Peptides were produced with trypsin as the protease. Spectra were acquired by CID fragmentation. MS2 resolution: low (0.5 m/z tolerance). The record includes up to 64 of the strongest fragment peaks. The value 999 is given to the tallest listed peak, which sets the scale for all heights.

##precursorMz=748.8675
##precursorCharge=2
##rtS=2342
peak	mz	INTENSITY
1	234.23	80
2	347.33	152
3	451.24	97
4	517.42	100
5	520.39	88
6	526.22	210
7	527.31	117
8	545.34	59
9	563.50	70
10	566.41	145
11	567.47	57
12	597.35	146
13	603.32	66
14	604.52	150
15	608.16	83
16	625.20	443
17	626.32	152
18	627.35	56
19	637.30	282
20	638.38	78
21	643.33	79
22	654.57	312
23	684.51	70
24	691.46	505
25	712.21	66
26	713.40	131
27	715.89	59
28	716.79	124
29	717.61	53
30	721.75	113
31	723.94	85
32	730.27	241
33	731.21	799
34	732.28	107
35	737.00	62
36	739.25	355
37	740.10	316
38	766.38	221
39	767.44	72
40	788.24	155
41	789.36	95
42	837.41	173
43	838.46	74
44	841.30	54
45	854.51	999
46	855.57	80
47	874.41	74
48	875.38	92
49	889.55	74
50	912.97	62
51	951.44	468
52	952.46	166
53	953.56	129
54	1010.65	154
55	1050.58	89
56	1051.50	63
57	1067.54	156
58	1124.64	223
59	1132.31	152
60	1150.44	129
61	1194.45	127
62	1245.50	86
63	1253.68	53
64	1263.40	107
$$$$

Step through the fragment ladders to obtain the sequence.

A neutral mass of 1495.720 Da follows from the precursor at m/z 748.8675 with charge 2+.

Here is the y series, read from the C-terminus and starting from water plus a proton (19.018):
y2 234.23: +215.21 = maybe K/Q + S, or N + T; order not shown
y3 347.33: +113.10 = L/I
y5 517.42: +170.09 = maybe A + V, or G + L/I; order not shown
y6 604.52: +87.10 = S
y7 691.46: +86.94 = S
y8 854.51: +163.05 = Y
y9 953.56: +99.05 = V
y10 1010.65: +57.09 = G
y11 1067.54: +56.89 = G
y12 1124.64: +57.10 = G
y13 1253.68: +129.04 = E
Subtracting the last y ion from MH+: 243.05 = maybe D + K/Q, or E + N, or G + W, or R + S; order not shown

b series, read from the N-terminus, beginning at a proton (1.007):
b(n) 643.33: +642.32 = an unresolved gap
b(n) 1150.44: +507.11 = an unresolved gap
Remainder from the last b ion to MH+ minus water: 328.28 = an unresolved gap

Combined: (243.05 Da)EGGGVYSS(170.09 Da)L(215.21 Da). These steps give only the mass of each gap. Each L may be isoleucine.

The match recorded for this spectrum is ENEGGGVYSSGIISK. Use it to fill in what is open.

243.05 Da is EN, whose residues add up to 243.086.
170.09 Da is GI, whose residues add up to 170.106.
215.21 Da is SK, whose residues add up to 215.127.
Total: 1495.715 Da calculated, 1495.720 Da from the precursor.

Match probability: 99%
Annotation: 234.23 [y2], 347.33 [y3], 517.42 [y5], 604.52 [y6], 691.46 [y7], 854.51 [y8], 953.56 [y9], 1010.65 [y10], 1067.54 [y11], 1124.64 [y12], 1253.68 [y13], 684.51 [y14²⁺], 643.33 [b7], 1150.44 [b12], 1050.58 [y11-NH3], 526.22 [b6-H2O], 875.38 [b9-H2O], 855.57 [y8 isotope], 1051.50 [y11-NH3 isotope]